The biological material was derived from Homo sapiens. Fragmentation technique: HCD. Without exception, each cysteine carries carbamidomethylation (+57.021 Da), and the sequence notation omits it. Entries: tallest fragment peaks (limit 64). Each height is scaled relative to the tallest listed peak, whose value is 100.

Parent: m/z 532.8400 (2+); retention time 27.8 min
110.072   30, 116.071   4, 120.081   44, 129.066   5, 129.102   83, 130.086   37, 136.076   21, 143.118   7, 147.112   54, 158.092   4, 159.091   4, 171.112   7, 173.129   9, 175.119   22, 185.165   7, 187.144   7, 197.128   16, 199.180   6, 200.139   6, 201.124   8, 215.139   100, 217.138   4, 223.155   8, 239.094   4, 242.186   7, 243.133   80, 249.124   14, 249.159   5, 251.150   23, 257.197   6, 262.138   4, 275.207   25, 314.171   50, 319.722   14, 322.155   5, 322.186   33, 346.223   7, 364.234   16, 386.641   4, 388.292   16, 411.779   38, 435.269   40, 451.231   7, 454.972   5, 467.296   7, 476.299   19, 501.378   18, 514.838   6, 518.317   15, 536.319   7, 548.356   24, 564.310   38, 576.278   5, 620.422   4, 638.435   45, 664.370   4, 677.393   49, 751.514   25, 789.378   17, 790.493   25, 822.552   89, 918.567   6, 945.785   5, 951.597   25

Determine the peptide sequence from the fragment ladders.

For precursor m/z 532.8400 and charge 2+: neutral mass 1063.665 Da.

From a start of water plus a proton (19.018), the y ions read from the C-terminal end:
y1 147.112: +128.094 = K
y2 275.207: +128.095 = K
y3 388.292: +113.085 = L/I
y4 501.378: +113.086 = L/I
y5 638.435: +137.057 = H
y6 751.514: +113.079 = L/I
y7 822.552: +71.038 = A
y8 951.597: +129.045 = E
Going from the last y ion to the whole peptide (MH+): 113.08 = L/I

b ladder as read from the N-terminus, with a proton (1.007) as the base:
b2 243.133: +242.126 = perhaps E + L/I, or K + N (order unknown)
b3 314.171: +71.038 = A
b5 564.310: +250.139 = perhaps H + L/I (order unknown)
b6 677.393: +113.083 = L/I
b7 790.493: +113.100 = L/I
What remains between the final b ion and the whole peptide (MH+, less water)? 256.17 = perhaps K + Q (order unknown)

Peptide: LEAIHIIKK | calculated mass: 1063.675 Da. The steps do not tell L from I, so the letters chosen there are not shown by the ladders.

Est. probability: 90%
Ion assignments:
mz,ion
110.072,immonium H
129.102,y1-H2O
130.086,y1-NH3
147.112,y1
215.139,a2
223.155,internal-IH-CO
242.186,internal-IK
243.133,b2
251.150,internal-IH
257.197,y2-H2O
275.207,y2
314.171,b3
319.722,y5^2
322.186,internal-AIH
364.234,internal-IHI
388.292,y3
411.779,y7^2
435.269,internal-AIHI
451.231,internal-EAIH
467.296,y8-H2O^2
476.299,y8^2
501.378,y4
536.319,a5
564.310,b5
638.435,y5
677.393,b6
751.514,y6
790.493,b7
822.552,y7
918.567,b8
951.597,y8